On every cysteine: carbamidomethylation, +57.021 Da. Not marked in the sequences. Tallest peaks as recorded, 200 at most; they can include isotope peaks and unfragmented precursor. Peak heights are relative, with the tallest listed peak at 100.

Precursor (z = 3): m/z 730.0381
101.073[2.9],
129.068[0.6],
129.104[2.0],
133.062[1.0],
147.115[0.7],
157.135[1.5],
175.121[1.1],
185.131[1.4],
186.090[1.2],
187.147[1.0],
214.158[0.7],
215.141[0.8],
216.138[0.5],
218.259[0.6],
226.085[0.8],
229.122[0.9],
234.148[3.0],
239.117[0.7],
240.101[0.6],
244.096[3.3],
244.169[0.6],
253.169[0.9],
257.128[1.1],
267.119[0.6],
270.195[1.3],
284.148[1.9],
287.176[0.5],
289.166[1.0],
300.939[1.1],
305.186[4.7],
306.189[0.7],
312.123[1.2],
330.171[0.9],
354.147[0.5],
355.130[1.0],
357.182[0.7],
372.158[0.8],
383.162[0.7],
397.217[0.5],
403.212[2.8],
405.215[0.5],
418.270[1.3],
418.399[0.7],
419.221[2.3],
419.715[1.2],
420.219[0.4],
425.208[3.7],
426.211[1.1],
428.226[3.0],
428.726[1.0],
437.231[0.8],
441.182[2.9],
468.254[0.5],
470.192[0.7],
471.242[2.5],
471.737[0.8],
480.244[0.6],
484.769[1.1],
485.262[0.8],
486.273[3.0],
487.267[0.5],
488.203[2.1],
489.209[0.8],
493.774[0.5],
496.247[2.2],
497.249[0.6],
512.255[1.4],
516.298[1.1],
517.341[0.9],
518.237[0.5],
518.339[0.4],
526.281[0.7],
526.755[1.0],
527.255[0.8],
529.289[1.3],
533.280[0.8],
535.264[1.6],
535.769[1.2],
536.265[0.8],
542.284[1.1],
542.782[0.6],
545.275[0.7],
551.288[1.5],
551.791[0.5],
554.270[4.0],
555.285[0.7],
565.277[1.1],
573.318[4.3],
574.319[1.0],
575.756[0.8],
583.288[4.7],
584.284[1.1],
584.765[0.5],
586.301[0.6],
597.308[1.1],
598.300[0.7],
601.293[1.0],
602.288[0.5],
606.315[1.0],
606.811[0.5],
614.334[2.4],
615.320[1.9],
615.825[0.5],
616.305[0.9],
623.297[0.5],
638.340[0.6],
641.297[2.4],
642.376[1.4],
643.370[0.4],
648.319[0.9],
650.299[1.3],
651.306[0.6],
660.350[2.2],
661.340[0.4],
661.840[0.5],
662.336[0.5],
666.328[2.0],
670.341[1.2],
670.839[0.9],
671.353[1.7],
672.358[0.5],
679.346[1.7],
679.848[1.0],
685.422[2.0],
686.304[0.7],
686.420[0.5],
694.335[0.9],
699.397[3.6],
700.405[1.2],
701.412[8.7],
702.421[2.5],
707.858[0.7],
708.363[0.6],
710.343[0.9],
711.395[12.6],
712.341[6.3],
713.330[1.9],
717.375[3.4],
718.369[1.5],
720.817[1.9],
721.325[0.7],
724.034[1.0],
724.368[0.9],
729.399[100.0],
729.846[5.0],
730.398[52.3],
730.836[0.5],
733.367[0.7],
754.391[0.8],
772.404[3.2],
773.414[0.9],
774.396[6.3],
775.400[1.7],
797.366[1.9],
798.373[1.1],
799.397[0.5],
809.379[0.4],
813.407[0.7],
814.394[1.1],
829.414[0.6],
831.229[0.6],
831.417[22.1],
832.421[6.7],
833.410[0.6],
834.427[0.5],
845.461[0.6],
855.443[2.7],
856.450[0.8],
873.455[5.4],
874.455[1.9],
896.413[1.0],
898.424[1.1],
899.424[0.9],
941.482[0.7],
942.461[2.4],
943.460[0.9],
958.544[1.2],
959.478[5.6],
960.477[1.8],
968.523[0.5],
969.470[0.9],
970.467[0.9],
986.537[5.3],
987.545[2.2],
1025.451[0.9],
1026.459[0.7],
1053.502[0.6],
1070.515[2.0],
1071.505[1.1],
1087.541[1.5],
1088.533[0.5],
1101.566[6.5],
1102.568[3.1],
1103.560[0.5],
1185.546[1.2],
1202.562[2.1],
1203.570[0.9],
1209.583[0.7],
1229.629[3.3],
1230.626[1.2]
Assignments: 101.073 (imm(Q)); 175.121 (y1); 186.090 (int QG); 187.147 (int TL-CO); 215.141 (int TL); 229.122 (int LD); 244.096 (int DQ); 253.169 (b2-NH3); 257.128 (int QQ); 270.195 (b2); 289.166 (y2); 330.171 (int TLD); 357.182 (int LDQ); 372.158 (int DQQ); 403.212 (y3); 428.226 (b8-H2O^2+); 428.726 (b8-H2O^2+ isotope); 437.231 (b8^2+); 471.242 (y10-H2O^2+); 480.244 (y10^2+); 484.769 (b9-H2O^2+); 485.262 (b9-NH3^2+); 486.273 (b4); 493.774 (b9^2+); 516.298 (y4); 535.264 (y11-H2O^2+); 535.769 (y11-H2O^2+ isotope); 536.265 (y11-H2O^2+ 2nd isotope); 542.284 (b10-H2O^2+); 542.782 (b10-H2O^2+ isotope); 551.288 (b10^2+); 551.791 (b10^2+ isotope); 573.318 (y5); 574.319 (y5 isotope); 597.308 (b5-NH3); 606.315 (b11-H2O^2+); 606.811 (b11-H2O^2+ isotope); 614.334 (b5); 615.320 (b11^2+); 615.825 (b11^2+ isotope); 660.350 (y6); 670.341 (b12-H2O^2+); 670.839 (b12-H2O^2+ isotope); 671.353 (b6); 672.358 (b6 isotope); 679.346 (b12^2+); 679.848 (b12^2+ isotope); 707.858 (b13^2+); 708.363 (b13^2+ isotope); 717.375 (y7); 724.034 (parent-H2O^3+); 724.368 (parent-H2O^3+ isotope); 754.391 (b7-H2O); 772.404 (b7); 773.414 (b7 isotope); 774.396 (y8); 775.400 (y8 isotope); 799.397 (b16-H2O^2+); 813.407 (y9-H2O); 814.394 (y9-NH3); 831.417 (y9); 832.421 (y9 isotope); 845.461 (a8); 855.443 (b8-H2O); 856.450 (b8-H2O isotope); 873.455 (b8); 874.455 (b8 isotope); 942.461 (y10-NH3); 943.460 (y10-NH3 isotope); 958.544 (a9); 959.478 (y10); 960.477 (y10 isotope); 968.523 (b9-H2O); 986.537 (b9); 987.545 (b9 isotope); 1070.515 (y11-NH3); 1087.541 (y11); 1101.566 (b10); 1102.568 (b10 isotope); 1185.546 (y12-NH3); 1202.562 (y12); 1203.570 (y12 isotope); 1229.629 (b11); 1230.626 (b11 isotope)
Peptide: LRTDQGTTLDQQGGGSGLNNR
P(correct): 99%
PTMs: none
Molecular formula: C86H146N32O35
Error: +13.5 ppm
Cleavages seen: 18 of 20
Source protein: GTPase HflX (hflX, A0AAW9JKV7)
Position in protein: 130-150
Species: Carnobacterium maltaromaticum
Neutral mass: 2187.092 Da

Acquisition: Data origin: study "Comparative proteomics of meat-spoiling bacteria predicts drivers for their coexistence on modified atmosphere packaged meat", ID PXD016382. The sample: material: bacterial cells; medium: meat simulation medium; time: exponential growth phase. The digesting enzyme was trypsin. Precursors were fragmented using HCD; instrument: Q Exactive HF-X.